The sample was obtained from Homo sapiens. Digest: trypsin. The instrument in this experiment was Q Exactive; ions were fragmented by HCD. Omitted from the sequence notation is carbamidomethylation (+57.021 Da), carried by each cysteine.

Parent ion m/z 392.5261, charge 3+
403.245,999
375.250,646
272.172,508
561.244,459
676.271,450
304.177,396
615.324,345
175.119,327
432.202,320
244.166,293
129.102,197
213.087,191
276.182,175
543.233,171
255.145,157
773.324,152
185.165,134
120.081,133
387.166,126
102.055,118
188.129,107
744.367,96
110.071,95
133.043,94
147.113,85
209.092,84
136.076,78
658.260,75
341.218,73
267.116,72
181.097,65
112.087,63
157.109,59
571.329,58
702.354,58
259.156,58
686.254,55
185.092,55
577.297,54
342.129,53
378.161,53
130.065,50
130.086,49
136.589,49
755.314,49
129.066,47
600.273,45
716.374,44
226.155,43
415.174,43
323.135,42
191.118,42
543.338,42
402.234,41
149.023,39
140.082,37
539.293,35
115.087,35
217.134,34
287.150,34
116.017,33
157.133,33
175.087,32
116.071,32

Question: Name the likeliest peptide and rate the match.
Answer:
- RFVPDECPR: 99%

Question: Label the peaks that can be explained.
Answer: 102.055 -> immonium E; 112.087 -> immonium R-NH3; 120.081 -> immonium F; 133.043 -> immonium C(cam); 136.589 -> y2 2+; 157.109 -> y1-H2O; 175.119 -> y1; 185.092 -> internal PD-CO; 213.087 -> internal PD; 255.145 -> y2-NH3; 272.172 -> y2; 276.182 -> a2; 287.150 -> b2-NH3; 304.177 -> b2; 342.129 -> internal PDE; 375.250 -> a3; 378.161 -> y6-H2O 2+; 387.166 -> y6 2+; 403.245 -> b3; 415.174 -> y3-NH3; 432.202 -> y3; 543.233 -> y4-H2O; 561.244 -> y4; 615.324 -> b5; 658.260 -> y5-H2O; 676.271 -> y5; 716.374 -> a6; 744.367 -> b6; 755.314 -> y6-H2O; 773.324 -> y6

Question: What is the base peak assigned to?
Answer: m/z 403.245 corresponds to b3, i.e. the first 3 residues (RFV), charge 1+.

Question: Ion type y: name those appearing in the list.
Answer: y1, y2, y3, y4, y5 and y6.

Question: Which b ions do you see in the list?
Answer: b2, b3, b5 and b6.